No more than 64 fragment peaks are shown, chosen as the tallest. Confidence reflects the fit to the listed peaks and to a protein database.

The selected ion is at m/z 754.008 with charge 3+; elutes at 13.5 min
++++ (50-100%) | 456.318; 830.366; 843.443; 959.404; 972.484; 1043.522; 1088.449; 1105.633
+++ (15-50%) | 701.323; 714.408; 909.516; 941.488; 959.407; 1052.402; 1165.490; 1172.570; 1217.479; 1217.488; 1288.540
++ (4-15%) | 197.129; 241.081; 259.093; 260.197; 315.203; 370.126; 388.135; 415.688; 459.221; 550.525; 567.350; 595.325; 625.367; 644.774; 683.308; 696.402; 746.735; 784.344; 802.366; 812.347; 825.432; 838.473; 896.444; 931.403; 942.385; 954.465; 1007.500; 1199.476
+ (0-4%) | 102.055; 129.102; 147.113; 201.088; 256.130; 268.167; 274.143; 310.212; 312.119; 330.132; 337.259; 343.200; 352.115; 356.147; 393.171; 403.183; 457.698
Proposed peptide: RKADDDEEEEAEEEEPVIK [near certain, 99%]
PTMs: none
Theoretical neutral mass: 2259.0026 Da
Intensity explained: 65%
Bonds covered: 11 of 18
Protein: RRM domain-containing protein (CHLRE_06g275100v5, A0A2K3DNK6)
Organism: Chlamydomonas reinhardtii
Stretches of unproven order: R1-D6, P16-V17
Marked peaks:
| m/z | ion |
|---|---|
| 147.113 | y1+ +K |
| 260.197 | y2+ +I |
| 456.318 | y4+ +PV |
| 714.408 | y6+ +EE |
| 843.443 | y7+ +E |
| 972.484 | y8+ +E |
| 1043.522 | y9+ +A |
| 1172.570 | y10+ +E |
| 701.323 | b6+ |
| 830.366 | b7+ +E |
| 415.688 | b7++ |
| 959.407 | b8+ +E |
| 1088.449 | b9+ +E |
| 1217.488 | b10+ +E |
| 1288.540 | b11+ +A |
| 644.774 | b11++ |
| 129.102 | y1-H2O+ |
| 567.350 | y5-H2O+ |
| 696.402 | y6-H2O+ |
| 825.432 | y7-H2O+ |
| 954.465 | y8-H2O+ |
| 683.308 | b6-H2O+ |
| 812.347 | b7-H2O+ |
| 942.385 | b8-NH3+ |
| 1199.476 | b10-H2O+ |
| 802.366 | a7+ |
| 197.129 | internal-PV |
| 201.088 | internal-EA |
| 241.081 | internal-EE-H2O |
| 259.093 | internal-EE |
| 310.212 | internal-PVI |
| 312.119 | internal-EEA-H2O |
| 330.132 | internal-EEA |
| 356.147 | internal-EEP |
| 370.126 | internal-EEE-H2O |
| 388.135 | internal-EEE |
| 102.055 | immonium E |
Probable second peptide in the scan: TTAEPVAAAAPAAAPAK, 2+, precursor 754.41. Ions: y3+ 315.203, b4+ 403.183, y7+ 625.367, y10+ 838.473, y11+ 909.516, y13+ 1105.633

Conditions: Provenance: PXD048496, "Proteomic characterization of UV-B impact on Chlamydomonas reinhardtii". This one is from Chlamydomonas reinhardtii. Conditions of this sample: material: cells, membrane-enriched pellet; treatment: control (UV-B blocked); time: 16 h; medium: High Salt Medium. enzyme=trypsin. Instrument: Q Exactive HF.